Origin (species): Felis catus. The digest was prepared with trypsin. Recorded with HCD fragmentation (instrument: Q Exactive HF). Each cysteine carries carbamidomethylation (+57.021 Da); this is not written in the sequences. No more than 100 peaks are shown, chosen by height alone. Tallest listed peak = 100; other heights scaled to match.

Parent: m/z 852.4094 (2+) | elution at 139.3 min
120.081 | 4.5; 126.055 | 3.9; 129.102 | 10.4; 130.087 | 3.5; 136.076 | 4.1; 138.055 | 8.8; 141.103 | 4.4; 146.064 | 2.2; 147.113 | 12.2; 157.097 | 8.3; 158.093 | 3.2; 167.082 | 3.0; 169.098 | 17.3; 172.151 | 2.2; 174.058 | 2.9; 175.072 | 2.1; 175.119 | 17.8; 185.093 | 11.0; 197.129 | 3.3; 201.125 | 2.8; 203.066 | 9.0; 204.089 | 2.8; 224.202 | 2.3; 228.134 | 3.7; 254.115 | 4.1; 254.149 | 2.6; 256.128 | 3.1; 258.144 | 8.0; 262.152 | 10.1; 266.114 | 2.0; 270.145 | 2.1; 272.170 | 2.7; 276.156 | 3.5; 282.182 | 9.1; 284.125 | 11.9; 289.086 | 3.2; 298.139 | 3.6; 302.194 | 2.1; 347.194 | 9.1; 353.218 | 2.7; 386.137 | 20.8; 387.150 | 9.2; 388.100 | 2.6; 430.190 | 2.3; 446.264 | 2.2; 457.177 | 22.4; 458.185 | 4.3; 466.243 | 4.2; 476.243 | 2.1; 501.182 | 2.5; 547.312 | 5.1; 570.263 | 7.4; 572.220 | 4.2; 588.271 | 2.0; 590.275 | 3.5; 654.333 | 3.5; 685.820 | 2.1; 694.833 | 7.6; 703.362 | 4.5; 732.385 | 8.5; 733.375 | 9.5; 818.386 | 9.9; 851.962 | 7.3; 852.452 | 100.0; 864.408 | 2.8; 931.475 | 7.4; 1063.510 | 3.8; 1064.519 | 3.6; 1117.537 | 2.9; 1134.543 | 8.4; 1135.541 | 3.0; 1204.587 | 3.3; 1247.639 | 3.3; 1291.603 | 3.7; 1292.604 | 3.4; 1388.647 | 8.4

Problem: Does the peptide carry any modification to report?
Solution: No modifications to list.

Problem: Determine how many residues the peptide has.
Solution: A total of 16 residues.

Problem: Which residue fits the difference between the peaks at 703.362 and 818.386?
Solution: Observed 115.024, residue mass 115.027, matched to aspartate (D).

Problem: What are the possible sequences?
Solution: DSLPSSDALDLNAEEK
Est. probability: 99%

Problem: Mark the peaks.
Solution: 129.102 y(1)-H2O; 130.087 y(1)-NH3; 147.113 y(1); 175.072 a(2); 203.066 b(2); 258.144 y(2)-H2O; 276.156 y(2); 298.139 b(3)-H2O; 387.150 int. PSSD; 458.185 int. PSSDA; 466.243 y(8)++; 476.243 y(4); 590.275 y(5); 685.820 y(13)-H2O++; 694.833 y(13)++; 703.362 y(6); 818.386 y(7); 931.475 y(8); 1117.537 y(10); 1204.587 y(11); 1291.603 y(12); 1292.604 y(12) iso1; 1388.647 y(13)

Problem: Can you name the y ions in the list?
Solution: y1, y2, y4, y5, y6, y7, y8, y10, y11, y12 and y13.